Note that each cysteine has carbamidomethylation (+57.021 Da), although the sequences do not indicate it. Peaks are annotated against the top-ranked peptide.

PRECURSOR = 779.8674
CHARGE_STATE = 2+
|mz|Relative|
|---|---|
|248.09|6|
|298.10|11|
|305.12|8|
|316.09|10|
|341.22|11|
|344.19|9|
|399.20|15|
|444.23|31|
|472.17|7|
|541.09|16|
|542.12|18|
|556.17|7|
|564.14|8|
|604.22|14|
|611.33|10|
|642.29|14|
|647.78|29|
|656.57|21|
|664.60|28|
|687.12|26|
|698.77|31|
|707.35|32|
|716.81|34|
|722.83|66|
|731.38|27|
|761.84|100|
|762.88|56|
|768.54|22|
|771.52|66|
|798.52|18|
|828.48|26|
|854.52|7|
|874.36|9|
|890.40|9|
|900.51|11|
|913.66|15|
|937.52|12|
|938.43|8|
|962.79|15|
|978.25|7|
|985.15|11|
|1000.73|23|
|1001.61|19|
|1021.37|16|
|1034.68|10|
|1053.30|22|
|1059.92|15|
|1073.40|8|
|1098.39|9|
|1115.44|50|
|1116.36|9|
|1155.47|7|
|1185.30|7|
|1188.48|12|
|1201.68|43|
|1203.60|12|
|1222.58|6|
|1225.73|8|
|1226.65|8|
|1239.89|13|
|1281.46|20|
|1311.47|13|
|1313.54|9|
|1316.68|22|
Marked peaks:
- 248.09: y2 +TK
- 444.23: y4 +PV
- 828.48: y7 +CSH
- 1000.73: y9 +TA
- 1201.68: y11 +NS
- 1316.68: y12 +D
- 722.83: y13^2+ +K
- 472.17: b4
- 731.38: b7 +STA
- 978.25: b9 +CS
- 1115.44: b10 +H
- 1311.47: b12 +PV
- 656.57: b12^2+
- 341.22: b3-NH3
- 542.12: b5-NH3
- 642.29: b6-H2O
- 874.36: b8-NH3
- 1098.39: b10-NH3
- 1116.36: b10 iso1
Likeliest peptide: NKDNSTACSHPVTK 99%
Elemental formula: C62H103N21O24S | Mass error: -0.2 ppm | Explained intensity: 33% | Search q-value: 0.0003 | From protein: Zinc finger CCCH domain-containing protein 7A (ZC3H7A, Q8IWR0) | Taxon: Homo sapiens | Precursor neutral mass: 1557.720 Da | Residues the ladder does not order: T6-A7, C8-S9, P11-V12, T13-K14

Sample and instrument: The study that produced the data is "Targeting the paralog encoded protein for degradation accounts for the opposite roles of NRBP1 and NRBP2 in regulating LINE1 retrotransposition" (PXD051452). Biological source: Homo sapiens. Conditions of this sample: strain: MCF-7; material: cells; extract: immunoprecipitate, in-gel trypsin digest. The proteins had been digested by trypsin. MS2 resolution: low (0.5 m/z tolerance).